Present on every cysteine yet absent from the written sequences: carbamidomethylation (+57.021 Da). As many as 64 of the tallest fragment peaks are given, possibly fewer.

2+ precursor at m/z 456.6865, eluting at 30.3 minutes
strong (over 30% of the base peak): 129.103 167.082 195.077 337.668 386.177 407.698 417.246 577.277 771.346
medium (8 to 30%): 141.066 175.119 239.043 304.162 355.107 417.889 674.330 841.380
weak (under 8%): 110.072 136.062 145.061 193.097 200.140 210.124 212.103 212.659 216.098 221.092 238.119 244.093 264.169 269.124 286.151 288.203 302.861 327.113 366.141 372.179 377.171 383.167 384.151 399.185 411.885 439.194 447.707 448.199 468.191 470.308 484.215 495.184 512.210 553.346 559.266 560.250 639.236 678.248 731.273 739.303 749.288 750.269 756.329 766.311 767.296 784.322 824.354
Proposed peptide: AS(ph)PCLER
ID confidence: high, 99%
Other possibilities: nothing close
Mods: phosphorylation on S2; Elemental formula: C33H58N11O15PS; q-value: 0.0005; Observed mass: 911.358 Da; Order taken from the database: A1-S2
Fragment matches:
141.066  b2-H3PO4+
175.119  y1+
238.119  b3-H3PO4+
239.043  b2+
286.151  y2-H2O+
304.162  y2+
337.668  y5++
372.179  y6-H3PO4++
407.698  precursor-H3PO4++
417.246  y3+
559.266  y4-H2O+
560.250  y4-NH3+
577.277  y4+
674.330  y5+

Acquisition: Sample organism: Homo sapiens. Experimental condition: material: brain tissue, entorhinal cortex; clinical group: Alzheimer's disease (Braak stage III-IV); extract: Fe(III)-IMAC phosphopeptide enrichment. The proteins underwent trypsin digestion. Setup: Q Exactive HF, HCD.